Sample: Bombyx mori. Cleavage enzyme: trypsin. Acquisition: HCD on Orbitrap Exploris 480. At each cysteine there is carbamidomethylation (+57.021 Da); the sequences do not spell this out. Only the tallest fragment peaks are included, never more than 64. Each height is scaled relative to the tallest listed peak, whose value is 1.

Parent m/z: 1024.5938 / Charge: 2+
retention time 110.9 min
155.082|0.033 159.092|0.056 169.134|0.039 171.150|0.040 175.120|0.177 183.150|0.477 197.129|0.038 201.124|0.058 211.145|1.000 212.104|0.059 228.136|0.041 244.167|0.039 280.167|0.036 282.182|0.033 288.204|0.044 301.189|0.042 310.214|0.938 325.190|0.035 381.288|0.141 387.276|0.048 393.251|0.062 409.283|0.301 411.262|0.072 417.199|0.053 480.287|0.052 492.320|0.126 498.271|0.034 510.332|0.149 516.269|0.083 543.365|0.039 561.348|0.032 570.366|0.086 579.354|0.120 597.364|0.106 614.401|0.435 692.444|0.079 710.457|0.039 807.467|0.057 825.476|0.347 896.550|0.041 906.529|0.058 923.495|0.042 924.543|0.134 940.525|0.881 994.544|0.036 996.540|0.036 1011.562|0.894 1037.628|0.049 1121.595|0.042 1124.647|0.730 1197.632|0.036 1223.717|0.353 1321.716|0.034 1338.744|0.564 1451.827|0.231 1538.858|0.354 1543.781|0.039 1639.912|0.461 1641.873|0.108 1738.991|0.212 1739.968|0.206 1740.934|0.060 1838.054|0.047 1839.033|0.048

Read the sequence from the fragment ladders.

Neutral mass 2047.173 Da (precursor m/z 1024.5938, 2+).

In the y series, reading runs from the C-terminus and begins at water plus a proton (19.018):
y1 175.120: +156.102 = R
y2 288.204: +113.084 = L/I
y3 387.276: +99.072 = V
y(n) 543.365: +156.089 = a gap that fits R, or G + V (order open)
y(n) 614.401: +71.036 = A
y(n) 940.525: +326.124 = maybe Y + Y
y(n) 1011.562: +71.037 = A
y(n) 1124.647: +113.085 = L/I
y(n) 1223.717: +99.070 = V
y(n) 1338.744: +115.027 = D
y(n) 1451.827: +113.083 = L/I
y(n) 1538.858: +87.031 = S
y(n) 1639.912: +101.054 = T
y(n) 1738.991: +99.079 = V
y(n) 1838.054: +99.063 = V
From the last y ion to the whole peptide (MH+): 210.13 = a gap that fits L/I + P (order open)

Reading the b ions from the N-terminus, with a proton (1.007) as the start:
b2 211.145: +210.138 = a gap that fits L/I + P (order open)
b3 310.214: +99.069 = V
b4 409.283: +99.069 = V
b5 510.332: +101.049 = T
b6 597.364: +87.032 = S
b8 825.476: +228.112 = a gap that fits D + L/I, or E + V, or M + P (order open)
b9 924.543: +99.067 = V
b10 1037.628: +113.085 = L/I

Putting the steps together: (210.138 Da)VVTSLDVLA(326.124 Da)A(156.089 Da)VLR. This is not a full sequence. Read L as L or I.

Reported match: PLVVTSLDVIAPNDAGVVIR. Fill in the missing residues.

Gap 210.138 -> PL (210.137)
Gap 326.124 -> PND (326.123)
Gap 156.089 -> GV (156.090)
Its calculated mass is 2047.168 Da, and the precursor gives 2047.173.

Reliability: confident, 99%
Interpreted peaks: b2 (211.145), b3 (310.214), y10 (1011.562), y9 (940.525), y11 (1124.647), y13 (1338.744), a2 (183.150), y16 (1639.912), y6 (614.401), y15 (1538.858), y12 (1223.717), b8 (825.476), b4 (409.283), y14 (1451.827), y17 (1738.991), y1 (175.120), b5 (510.332), a4 (381.288), b9 (924.543), b5-H2O (492.320), b6-H2O (579.354), b6 (597.364), b7-H2O (692.444), internal-PN (212.104), internal-VT (201.124), b9-H2O (906.529), b8-H2O (807.467), internal-TSLD (417.199), b10 (1037.628), y3 (387.276), y18 (1838.054), y2 (288.204), y9-NH3 (923.495), a9 (896.550), internal-AGV (228.136), y5 (543.365), y10-NH3 (994.544), y13-NH3 (1321.716), internal-IAP (282.182)